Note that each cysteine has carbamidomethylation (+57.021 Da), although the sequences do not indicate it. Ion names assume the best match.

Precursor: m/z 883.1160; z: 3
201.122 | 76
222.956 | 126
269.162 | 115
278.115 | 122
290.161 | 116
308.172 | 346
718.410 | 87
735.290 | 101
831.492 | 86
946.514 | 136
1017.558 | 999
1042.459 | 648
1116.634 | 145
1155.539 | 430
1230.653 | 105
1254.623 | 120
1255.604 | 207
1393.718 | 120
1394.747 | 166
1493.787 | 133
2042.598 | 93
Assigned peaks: y7 718.410, y8 +L 831.492, y9 +D 946.514, y10 +A 1017.558, y11 +V 1116.634, y12 +N 1230.653, y13 +Y 1393.718, b3 +GLH 308.172, b10 1042.459, b11 +I 1155.539, b12 +V 1254.623, b3-H2O 290.161, internal-LS 201.122, internal-YN 278.115
Leading candidate: GLHPSGYTDNIVYNVADLSGLDAKK - 0.90
Modified residues: none; Elemental formula: C117H183N31O39; Calculated mass: 2646.3289 Da; Error: -1.0 ppm; Share of listed intensity explained: 79%; From protein: Large ribosomal subunit protein eL32 (rpl32e, A0A060HFU5); Residues: 69-93; Species: Nitrososphaera viennensis; Residues whose order the peaks leave open: G1-H3, P4-N10, S19-K25

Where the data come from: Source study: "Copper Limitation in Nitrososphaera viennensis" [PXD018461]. Biological source: Nitrososphaera viennensis EN76. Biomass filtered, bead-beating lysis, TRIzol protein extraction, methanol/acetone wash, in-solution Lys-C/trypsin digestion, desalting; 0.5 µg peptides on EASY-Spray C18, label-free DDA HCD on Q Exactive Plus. Recorded for this sample: strain: EN76; material: cells; treatment: copper limitation (TETA chelator); time: 13 days; extract: TRIzol protein extract. The proteins had been digested by trypsin. Mass spectrometer used: Q Exactive Plus. Fragment peaks have been charge-reduced to 1+ wherever their charge could be determined.